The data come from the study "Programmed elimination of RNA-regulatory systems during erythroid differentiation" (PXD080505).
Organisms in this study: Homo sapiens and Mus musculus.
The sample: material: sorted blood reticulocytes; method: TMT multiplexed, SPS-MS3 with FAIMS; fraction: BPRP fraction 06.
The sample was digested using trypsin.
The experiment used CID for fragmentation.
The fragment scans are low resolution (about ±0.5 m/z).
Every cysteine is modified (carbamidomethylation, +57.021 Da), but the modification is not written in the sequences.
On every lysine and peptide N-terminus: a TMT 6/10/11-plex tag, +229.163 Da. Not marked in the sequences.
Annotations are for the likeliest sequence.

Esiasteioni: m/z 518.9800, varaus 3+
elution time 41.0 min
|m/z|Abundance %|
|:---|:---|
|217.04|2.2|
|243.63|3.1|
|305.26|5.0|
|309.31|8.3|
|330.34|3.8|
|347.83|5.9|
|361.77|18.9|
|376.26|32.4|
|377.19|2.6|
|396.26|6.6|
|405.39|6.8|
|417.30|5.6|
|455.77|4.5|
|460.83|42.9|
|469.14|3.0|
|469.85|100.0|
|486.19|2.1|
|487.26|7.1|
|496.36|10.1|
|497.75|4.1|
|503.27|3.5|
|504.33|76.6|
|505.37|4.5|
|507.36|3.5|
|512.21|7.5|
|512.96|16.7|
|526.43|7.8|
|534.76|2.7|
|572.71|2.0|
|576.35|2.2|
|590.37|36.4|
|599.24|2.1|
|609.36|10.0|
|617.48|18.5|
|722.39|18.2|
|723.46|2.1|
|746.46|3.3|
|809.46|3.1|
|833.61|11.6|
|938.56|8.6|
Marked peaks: y1 = 376.26; y2 = 504.33; y3 = 617.48; y3 2+ = 309.31; y4 = 746.46; y5 = 833.61; y5 2+ = 417.30; b2 = 496.36; b3 = 609.36; b3 2+ = 305.26; b4 = 722.39; b4 2+ = 361.77; b5 = 809.46; b5 2+ = 405.39; b6 = 938.56; b6 2+ = 469.85; b7 2+ = 526.43; b8 2+ = 590.37; b5-H2O 2+ = 396.26; b6-H2O 2+ = 460.83; p-H2O 3+ = 512.96; y1 M+1 = 377.19; y2 M+1 = 505.37; b4 M+1 = 723.46
Potential peptides:
  EHLLSEIQK, probability 99%
Modifications: only the fixed ones; Chemical formula: C64[13C]8H121N15[15N]2O20; Theoretical neutral mass: 1553.9183 Da; Error: -0.1 ppm; Matched intensity: 88%; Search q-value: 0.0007; Organism: Mus musculus; Order not fixed by the main ion series: E1-H2